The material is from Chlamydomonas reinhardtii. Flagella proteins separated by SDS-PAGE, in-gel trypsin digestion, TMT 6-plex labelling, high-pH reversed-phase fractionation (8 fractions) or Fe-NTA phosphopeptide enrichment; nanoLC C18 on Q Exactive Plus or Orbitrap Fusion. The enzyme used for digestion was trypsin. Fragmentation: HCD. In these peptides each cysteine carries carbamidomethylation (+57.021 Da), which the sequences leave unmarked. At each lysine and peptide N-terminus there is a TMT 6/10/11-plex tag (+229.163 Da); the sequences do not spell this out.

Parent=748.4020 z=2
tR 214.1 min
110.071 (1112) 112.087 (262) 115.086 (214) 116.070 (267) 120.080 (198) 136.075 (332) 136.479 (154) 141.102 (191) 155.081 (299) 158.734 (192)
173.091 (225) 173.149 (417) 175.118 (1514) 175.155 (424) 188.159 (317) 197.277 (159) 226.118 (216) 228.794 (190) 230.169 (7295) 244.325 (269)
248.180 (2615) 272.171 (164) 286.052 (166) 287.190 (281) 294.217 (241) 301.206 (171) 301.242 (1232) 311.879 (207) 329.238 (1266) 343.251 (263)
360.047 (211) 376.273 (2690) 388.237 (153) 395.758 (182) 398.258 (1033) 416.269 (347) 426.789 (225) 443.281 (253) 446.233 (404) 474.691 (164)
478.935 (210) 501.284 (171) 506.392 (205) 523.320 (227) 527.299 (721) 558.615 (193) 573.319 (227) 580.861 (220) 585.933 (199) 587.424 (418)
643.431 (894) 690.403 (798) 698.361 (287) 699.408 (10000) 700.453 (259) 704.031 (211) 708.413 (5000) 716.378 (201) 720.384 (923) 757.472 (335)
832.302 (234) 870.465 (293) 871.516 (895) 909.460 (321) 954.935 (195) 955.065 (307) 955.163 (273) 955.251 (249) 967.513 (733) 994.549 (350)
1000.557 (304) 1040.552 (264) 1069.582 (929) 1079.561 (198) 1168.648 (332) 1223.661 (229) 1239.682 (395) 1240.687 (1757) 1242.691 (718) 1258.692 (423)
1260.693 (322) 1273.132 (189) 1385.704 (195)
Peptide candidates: {"VS(ph)EGGGGPGLK": 0.99}
Formula: C56[13C]8H109N14[15N]2O22P
Error: +3.0 ppm
Intensity explained: 49%
Backbone bonds with an ion: 7 of 10
Measured neutral mass: 1494.789 Da
Fragment assignments:
376.27	y1
643.43	y4
700.45	y5
757.47	y6
871.52	y8
1000.56	y9
329.24	b1
1069.58	y10-H3PO4
398.26	b2-H3PO4
527.30	b3-H3PO4
698.36	b6-H3PO4
909.46	b9-H3PO4
301.24	a1
699.41	p-H3PO4++
230.17	tag ion